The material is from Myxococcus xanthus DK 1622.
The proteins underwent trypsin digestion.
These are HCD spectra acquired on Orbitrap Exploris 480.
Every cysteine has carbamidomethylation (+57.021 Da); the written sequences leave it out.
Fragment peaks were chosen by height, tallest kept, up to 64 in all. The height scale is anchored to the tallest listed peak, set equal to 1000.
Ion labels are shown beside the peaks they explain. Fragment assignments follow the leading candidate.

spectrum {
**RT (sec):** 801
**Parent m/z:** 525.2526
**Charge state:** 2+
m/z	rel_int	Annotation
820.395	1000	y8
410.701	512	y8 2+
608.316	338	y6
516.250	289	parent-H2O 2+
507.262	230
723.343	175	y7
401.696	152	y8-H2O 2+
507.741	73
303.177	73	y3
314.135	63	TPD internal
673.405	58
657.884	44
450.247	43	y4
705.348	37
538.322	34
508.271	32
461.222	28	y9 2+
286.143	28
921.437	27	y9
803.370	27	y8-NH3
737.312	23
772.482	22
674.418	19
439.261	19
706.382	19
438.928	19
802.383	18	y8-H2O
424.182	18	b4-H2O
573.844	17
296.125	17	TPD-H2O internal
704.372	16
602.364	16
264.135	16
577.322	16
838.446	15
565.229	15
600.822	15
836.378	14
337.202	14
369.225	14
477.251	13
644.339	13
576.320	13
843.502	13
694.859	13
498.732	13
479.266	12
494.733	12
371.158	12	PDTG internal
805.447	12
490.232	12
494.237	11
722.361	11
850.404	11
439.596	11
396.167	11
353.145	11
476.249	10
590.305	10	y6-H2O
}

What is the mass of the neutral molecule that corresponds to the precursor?
Using (m/z − 1.00728) × 2, the mass is 1048.491 Da.

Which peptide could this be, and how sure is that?
QTPDTGFGAR
Posterior probability: 99%

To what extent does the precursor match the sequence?
The computed m/z is 525.2542; the error is therefore -3.0 ppm.

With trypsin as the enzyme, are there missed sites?
None.

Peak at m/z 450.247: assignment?
The peak at m/z 450.247 comes from y4, that is, the last 4 residues (FGAR), charge 1+.